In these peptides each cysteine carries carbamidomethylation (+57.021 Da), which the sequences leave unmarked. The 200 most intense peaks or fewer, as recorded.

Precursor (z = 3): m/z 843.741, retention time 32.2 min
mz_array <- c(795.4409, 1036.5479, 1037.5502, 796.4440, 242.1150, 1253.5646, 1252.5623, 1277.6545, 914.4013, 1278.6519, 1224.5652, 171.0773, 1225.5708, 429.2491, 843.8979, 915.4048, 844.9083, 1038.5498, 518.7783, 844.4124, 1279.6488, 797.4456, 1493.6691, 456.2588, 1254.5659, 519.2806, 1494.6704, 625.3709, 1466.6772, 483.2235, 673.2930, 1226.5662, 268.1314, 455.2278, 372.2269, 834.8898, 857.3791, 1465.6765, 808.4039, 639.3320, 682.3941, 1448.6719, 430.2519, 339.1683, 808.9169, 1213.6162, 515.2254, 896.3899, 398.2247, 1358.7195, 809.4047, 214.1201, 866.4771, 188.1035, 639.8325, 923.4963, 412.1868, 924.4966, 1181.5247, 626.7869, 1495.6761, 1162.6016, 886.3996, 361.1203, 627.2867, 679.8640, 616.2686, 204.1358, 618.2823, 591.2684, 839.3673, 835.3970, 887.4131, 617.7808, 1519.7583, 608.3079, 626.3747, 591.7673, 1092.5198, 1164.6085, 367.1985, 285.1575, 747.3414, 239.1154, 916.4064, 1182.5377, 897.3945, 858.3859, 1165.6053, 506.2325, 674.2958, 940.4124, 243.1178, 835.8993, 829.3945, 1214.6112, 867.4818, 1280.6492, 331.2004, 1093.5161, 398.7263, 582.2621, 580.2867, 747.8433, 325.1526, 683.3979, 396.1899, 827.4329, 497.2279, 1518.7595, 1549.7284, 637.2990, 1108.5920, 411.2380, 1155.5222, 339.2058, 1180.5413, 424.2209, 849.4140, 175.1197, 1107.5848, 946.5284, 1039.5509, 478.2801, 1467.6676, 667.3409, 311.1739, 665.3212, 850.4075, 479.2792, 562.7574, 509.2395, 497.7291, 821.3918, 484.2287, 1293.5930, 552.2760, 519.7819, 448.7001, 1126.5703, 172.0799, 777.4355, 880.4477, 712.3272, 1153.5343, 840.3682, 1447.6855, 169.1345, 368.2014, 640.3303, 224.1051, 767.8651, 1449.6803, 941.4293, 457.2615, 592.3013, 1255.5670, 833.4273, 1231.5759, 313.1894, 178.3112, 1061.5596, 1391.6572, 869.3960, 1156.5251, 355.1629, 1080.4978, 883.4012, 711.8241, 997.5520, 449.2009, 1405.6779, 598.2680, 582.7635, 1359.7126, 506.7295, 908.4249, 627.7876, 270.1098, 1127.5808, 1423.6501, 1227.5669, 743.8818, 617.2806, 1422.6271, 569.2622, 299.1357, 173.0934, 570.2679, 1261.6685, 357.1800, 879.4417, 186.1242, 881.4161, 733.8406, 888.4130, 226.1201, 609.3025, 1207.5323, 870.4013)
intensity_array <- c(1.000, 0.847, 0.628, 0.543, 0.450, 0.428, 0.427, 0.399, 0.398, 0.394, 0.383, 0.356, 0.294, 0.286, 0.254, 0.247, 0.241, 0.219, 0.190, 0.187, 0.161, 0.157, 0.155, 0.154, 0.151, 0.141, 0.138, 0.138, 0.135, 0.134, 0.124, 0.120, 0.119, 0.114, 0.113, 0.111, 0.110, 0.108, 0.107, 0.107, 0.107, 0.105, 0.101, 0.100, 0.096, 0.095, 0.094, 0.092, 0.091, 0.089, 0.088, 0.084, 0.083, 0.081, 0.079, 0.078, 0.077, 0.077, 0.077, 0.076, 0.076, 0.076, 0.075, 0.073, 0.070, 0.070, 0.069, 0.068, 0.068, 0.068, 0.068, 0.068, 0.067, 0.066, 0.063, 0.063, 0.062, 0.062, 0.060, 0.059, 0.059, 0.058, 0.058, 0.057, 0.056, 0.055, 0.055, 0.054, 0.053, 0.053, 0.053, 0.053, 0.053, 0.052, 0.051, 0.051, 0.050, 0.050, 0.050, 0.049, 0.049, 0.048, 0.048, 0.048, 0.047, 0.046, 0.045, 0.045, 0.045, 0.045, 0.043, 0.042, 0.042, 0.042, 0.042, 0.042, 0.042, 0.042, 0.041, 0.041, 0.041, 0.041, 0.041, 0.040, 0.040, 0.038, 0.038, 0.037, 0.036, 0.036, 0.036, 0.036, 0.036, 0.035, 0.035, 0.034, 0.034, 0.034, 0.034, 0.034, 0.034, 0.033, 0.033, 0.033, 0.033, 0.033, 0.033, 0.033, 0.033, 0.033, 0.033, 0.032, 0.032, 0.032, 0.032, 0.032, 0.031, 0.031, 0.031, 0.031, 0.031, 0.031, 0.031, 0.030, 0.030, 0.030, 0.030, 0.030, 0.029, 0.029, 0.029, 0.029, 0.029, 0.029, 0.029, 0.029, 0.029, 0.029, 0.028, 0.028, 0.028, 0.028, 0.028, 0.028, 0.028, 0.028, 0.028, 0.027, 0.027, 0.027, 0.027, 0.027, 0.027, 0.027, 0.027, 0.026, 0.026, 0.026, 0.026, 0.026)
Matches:
  GDRGETGPSGPP(ox)GAP(ox)GAP(ox)GAP(ox)GPVGPAGK	90%
PTMs: oxidation on P12, oxidation on P15, oxidation on P18 and oxidation on P21 | Chemical formula: C105H165N33O40 | Theoretical neutral mass: 2528.1892 Da | Backbone bonds with an ion: 21 of 28 | Precursor neutral mass: 2528.201 Da | Residues the ladder does not order: G1-E5, P23-V24, P26-A27, G28-K29
Annotated peaks: y2 +GK = 204.1358, y4 +PA = 372.2269, y5 +G = 429.2491, y7 +PV = 625.3709, y7 2+ = 313.1894, y8 +G = 682.3941, y9 +P(ox) = 795.4409, y9 2+ = 398.2247, y10 +A = 866.4771, y11 +G = 923.4963, y12 +P(ox) = 1036.5479, y12 2+ = 518.7783, y13 +A = 1107.5848, y14 +G = 1164.6085, y15 +P(ox) = 1277.6545, y15 2+ = 639.3320, y18 +P(ox)GA = 1518.7595, y19 2+ +P = 808.4039, y21 2+ +SG = 880.4477, b5 = 515.2254, b6 +T = 616.2686, b7 +G = 673.2930, b9 +PS = 857.3791, b10 +G = 914.4013, b11 2+ +P = 506.2325, b12 2+ +P(ox) = 562.7574, b13 +G = 1181.5247, b13 2+ = 591.2684, b14 +A = 1252.5623, b14 2+ = 626.7869, b16 +P(ox)G = 1422.6271, b16 2+ = 711.8241, b17 +A = 1493.6691, b17 2+ = 747.3414, y2-H2O = 186.1242, y26-NH3 2+ = 1092.5198, b6-H2O = 598.2680, b9-H2O = 839.3673, b10-H2O = 896.3899, b10-H2O 2+ = 448.7001, b11-H2O 2+ = 497.2279, b13-H2O 2+ = 582.2621, b14-H2O 2+ = 617.7808, a13 = 1153.5343, a14 = 1224.5652, a17 = 1465.6765, internal P(ox)G = 171.0773, internal GPS-H2O = 224.1051, internal GPA = 226.1201, internal GPS = 242.1150, internal GPP(ox) = 268.1314, internal GPSG = 299.1357, internal GPVG = 311.1739, internal GPP(ox)G = 325.1526, internal PSGP = 339.1683, internal SGPP(ox) = 355.1629, internal P(ox)GPV = 367.1985, internal P(ox)GAP(ox)G = 412.1868, internal P(ox)GPVG = 424.2209, internal P(ox)GAP(ox)GA = 483.2235, internal PSGPP(ox)G = 509.2395, internal P(ox)G isotope = 172.0799, internal GPS isotope = 243.1178, internal P(ox)GPV isotope = 368.2014, y9 2+ isotope = 398.7263, y5 isotope = 430.2519, b10-H2O 2+ isotope = 449.2009, internal P(ox)GAP(ox)GA isotope = 484.2287, b11-H2O 2+ isotope = 497.7291, b11 2+ isotope = 506.7295, y12 2+ isotope = 519.2806, y12 2+ 2nd isotope = 519.7819, b13-H2O 2+ isotope = 582.7635, b13 2+ isotope = 591.7673, b14-H2O 2+ isotope = 618.2823, y7 isotope = 626.3747, b14 2+ isotope = 627.2867, b14 2+ 2nd isotope = 627.7876, y15 2+ isotope = 639.8325, y15 2+ 2nd isotope = 640.3303, b7 isotope = 674.2958, y8 isotope = 683.3979, b16 2+ isotope = 712.3272, b17 2+ isotope = 747.8433, y9 isotope = 796.4440, y9 2nd isotope = 797.4456, b9-H2O isotope = 840.3682, b9 isotope = 858.3859, y10 isotope = 867.4818, b10-H2O isotope = 897.3945, b10 isotope = 915.4048, b10 2nd isotope = 916.4064, y11 isotope = 924.4966, y12 isotope = 1037.5502, y12 2nd isotope = 1038.5498, y12 3rd isotope = 1039.5509, y13 isotope = 1108.5920, y14 isotope = 1165.6053, b13 isotope = 1182.5377, a14 isotope = 1225.5708, a14 2nd isotope = 1226.5662, a14 3rd isotope = 1227.5669, b14 isotope = 1253.5646, b14 2nd isotope = 1254.5659, b14 3rd isotope = 1255.5670, y15 isotope = 1278.6519, y15 2nd isotope = 1279.6488, y15 3rd isotope = 1280.6492, a17 isotope = 1466.6772, b17 isotope = 1494.6704, b17 2nd isotope = 1495.6761, y18 isotope = 1519.7583

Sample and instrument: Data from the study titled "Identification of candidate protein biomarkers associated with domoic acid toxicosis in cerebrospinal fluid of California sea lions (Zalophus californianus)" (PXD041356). The sample analysed here came from Zalophus californianus. Recorded for this sample: material: cerebrospinal fluid; setting: stranded animals in rehabilitation, collected post-mortem. Proteins were proteolysed with trypsin. The data come from Orbitrap Fusion Lumos.